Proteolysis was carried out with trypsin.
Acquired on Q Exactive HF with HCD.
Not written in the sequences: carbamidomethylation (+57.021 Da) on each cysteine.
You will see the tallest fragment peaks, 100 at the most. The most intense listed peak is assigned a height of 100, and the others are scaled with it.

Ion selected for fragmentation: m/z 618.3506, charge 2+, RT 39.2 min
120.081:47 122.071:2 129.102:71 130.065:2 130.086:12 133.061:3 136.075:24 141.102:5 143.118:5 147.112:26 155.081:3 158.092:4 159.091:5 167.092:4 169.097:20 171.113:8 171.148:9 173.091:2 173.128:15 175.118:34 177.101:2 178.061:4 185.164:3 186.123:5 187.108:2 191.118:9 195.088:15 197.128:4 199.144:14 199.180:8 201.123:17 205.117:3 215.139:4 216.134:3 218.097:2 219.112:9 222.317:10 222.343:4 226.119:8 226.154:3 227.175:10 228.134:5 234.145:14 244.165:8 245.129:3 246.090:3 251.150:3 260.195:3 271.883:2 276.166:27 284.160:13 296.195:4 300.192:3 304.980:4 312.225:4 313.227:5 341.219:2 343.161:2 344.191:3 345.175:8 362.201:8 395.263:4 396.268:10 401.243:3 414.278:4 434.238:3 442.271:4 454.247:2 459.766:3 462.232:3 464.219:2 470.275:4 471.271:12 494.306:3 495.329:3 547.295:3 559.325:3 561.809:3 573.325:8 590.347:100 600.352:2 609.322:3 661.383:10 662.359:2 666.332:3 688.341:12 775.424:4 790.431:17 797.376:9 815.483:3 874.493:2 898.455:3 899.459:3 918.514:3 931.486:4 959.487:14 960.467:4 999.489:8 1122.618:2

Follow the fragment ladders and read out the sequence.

Neutral mass 1234.687 Da (precursor m/z 618.3506, 2+).

Reading the y ions from the C-terminus, with water plus a proton (19.018) as the start:
y1 147.112: +128.094 = K
y2 234.145: +87.033 = S
y3 362.201: +128.056 = Q
y? 661.383: +299.182 = a gap, perhaps L/I + W
y? 790.431: +129.048 = E
y? 918.514: +128.083 = K
y? 1122.618: +204.104 = a gap, perhaps F + G
Gap from the last y ion to MH+: 113.08 = L/I

b ions read from the N-terminal end; the starting point is a proton (1.007):
b2 171.113: +170.106 = a gap, perhaps A + V, or G + L/I
b? 662.359: +491.246 = an open gap
b? 775.424: +113.065 = L/I
b? 874.493: +99.069 = V
(MH+ - H2O) less the final b ion: 343.19 = an open gap

Across the two ladders, b 171.113 to the complement of y 1122.618: 57.03 = G
Across the two ladders, b 171.113 to the complement of y 918.514: 147.07 = F
Across the two ladders, b 662.359 to the complement of y 661.383: 87.04 = S

The peptide assignment is LGFKESLVQSK, for which the calculated mass is 1234.692 Da. The steps do not tell L from I, so the letters chosen there are not shown by the ladders.

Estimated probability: 0.99
Peak labels:
y1-H2O 129.102
Imm-F 120.081
y1 147.112
y7 790.431
y2 234.145
y1-NH3 130.086
y6 661.383
y3 362.201
y3-NH3 345.175
b2 171.113
a2 143.118
b7 775.424
y3-H2O 344.191
internal SLV 300.192
y10++ 561.809
y2-H2O 216.134
internal GFKE 462.232
y8 918.514
y8++ 459.766
y10 1122.618
internal LVQ 341.219
b8 874.493
b6 662.359